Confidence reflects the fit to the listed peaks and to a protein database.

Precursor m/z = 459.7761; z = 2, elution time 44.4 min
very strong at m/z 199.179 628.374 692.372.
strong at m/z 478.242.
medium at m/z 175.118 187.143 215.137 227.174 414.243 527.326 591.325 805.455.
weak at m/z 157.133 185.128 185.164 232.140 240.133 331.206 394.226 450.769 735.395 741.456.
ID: LLTLM(+15.99)VGR
Estimated confidence: 50%
Competing matches: LITLM(+15.99)VGR (prob. 50%)
Neutral mass: 917.538 Da
Annotated peaks (top candidate):
- 692.372: y(6)
- 199.179: a(2)
- 628.374: y(6)-CH4SO
- 478.242: y(4)
- 227.174: b(2)
- 591.325: y(5)
- 187.143: internal LT-CO
- 175.118: y(1)
- 527.326: y(5)-CH4SO
- 414.243: y(4)-CH4SO
- 215.137: internal LT
- 805.455: y(7)
- 331.206: y(3)
- 394.226: y(7)-H2O^2+
- 741.456: y(7)-CH4SO
- 450.769: p-H2O^2+
- 232.140: y(2)

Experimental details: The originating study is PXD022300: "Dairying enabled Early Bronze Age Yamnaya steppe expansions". Conditions of this sample: organism: Homo sapiens; material: dental calculus (ancient). The enzyme used for digestion was trypsin. Instrument = Q Exactive HF.